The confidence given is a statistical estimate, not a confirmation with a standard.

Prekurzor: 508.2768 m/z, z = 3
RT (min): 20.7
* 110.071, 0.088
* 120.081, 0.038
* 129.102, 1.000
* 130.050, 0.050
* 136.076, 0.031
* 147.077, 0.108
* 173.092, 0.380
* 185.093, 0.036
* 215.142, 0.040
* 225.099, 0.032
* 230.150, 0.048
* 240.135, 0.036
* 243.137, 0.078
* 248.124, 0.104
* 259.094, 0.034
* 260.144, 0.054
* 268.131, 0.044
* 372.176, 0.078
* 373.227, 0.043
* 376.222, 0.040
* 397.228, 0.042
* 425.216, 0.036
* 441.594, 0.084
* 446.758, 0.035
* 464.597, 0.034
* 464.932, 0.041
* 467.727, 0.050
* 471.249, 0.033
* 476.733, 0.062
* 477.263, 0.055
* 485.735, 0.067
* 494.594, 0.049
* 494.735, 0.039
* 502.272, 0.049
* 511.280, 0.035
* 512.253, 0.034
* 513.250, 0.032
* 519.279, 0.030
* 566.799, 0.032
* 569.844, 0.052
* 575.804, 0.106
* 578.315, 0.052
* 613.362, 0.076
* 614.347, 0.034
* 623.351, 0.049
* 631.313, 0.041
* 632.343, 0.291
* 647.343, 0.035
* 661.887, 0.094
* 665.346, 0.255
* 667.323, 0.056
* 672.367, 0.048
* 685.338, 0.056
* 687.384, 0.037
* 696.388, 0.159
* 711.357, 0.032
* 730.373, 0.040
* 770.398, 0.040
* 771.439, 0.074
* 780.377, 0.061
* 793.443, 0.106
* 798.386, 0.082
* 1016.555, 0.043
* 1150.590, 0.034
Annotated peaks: 147.077 y1 +Q; 248.124 y2 +T; 376.222 y3 +K; 477.263 y4 +T; 578.315 y5 +T; 665.346 y6 +S; 793.443 y7 +K; 397.228 y7^2+; 446.758 y8^2+ +V; 511.280 y9^2+ +E; 1150.590 y10 +E; 575.804 y10^2+; 632.343 y11^2+ +I; 696.388 y12^2+ +K; 464.597 y12^3+; 260.144 b2 +MK; 373.227 b3 +I; 502.272 b4 +E; 631.313 b5 +E; 730.373 b6 +V; 130.050 y1-NH3; 647.343 y6-H2O; 566.799 y10-H2O^2+; 687.384 y12-H2O^2+; 372.176 int. IEE; 471.249 int. IEEV; 464.932 y12^3+ isotope
Suggested sequence: MKIEEVKSTTKTQ
ID confidence: high, 99%
Mods: none | Matched intensity: 39% | Backbone bonds with an ion: 12 of 12 | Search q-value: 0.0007 | From protein: RuvB-like 1 (RUVBL1, Q9Y265) | Protein positions: 1-13 | Organism: Homo sapiens | Observed mass: 1521.809 Da

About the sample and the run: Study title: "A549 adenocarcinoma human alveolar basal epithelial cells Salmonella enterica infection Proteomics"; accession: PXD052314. Species listed for the study: Escherichia coli and Homo sapiens. Data were acquired on peptides that had not been treated with a protease. Mass spectrometer: Orbitrap Exploris 480. Fragmentation method: HCD.